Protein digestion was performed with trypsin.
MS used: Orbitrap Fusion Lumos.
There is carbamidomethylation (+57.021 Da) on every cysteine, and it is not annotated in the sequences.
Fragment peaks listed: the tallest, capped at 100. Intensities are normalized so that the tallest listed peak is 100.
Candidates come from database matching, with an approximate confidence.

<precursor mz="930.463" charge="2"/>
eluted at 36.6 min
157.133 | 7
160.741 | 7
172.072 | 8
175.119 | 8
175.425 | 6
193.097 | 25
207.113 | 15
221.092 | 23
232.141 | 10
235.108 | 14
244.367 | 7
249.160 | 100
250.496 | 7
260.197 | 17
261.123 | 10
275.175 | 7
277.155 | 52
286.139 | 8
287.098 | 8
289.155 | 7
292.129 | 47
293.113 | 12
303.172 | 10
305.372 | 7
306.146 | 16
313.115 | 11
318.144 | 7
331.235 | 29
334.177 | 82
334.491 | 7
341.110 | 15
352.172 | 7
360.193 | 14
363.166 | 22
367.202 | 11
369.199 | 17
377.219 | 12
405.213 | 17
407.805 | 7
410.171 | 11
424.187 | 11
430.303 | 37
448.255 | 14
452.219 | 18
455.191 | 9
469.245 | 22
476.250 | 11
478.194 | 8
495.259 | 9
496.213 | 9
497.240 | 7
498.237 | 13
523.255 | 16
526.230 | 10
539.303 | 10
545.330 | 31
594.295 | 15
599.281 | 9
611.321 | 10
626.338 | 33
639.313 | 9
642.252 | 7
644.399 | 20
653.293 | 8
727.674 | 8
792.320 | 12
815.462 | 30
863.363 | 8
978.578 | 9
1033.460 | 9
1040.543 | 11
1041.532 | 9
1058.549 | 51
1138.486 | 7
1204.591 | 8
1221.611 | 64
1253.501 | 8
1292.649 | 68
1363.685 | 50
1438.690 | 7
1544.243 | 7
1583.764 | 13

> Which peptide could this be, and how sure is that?
YLGYAAYENGNVDVAIK
Posterior probability: 99%

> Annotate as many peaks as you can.
172.072 -> internal-NG; 193.097 -> internal-GY-CO; 207.113 -> internal-YA-CO; 221.092 -> internal-GY; 235.108 -> internal-YA; 249.160 -> a2; 260.197 -> y2; 277.155 -> b2; 286.139 -> internal-DVA; 292.129 -> internal-GYA; 293.113 -> internal-YE; 306.146 -> internal-YAA; 331.235 -> y3; 334.177 -> b3; 363.166 -> internal-GYAA; 405.213 -> internal-LGYA; 430.303 -> y4; 469.245 -> a4; 478.194 -> internal-AYEN; 497.240 -> b4; 545.330 -> y5; 611.321 -> a6; 639.313 -> b6; 644.399 -> y6; 815.462 -> y8; 1040.543 -> y10-H2O; 1058.549 -> y10; 1204.591 -> y11-NH3; 1221.611 -> y11; 1292.649 -> y12; 1363.685 -> y13; 1583.764 -> y15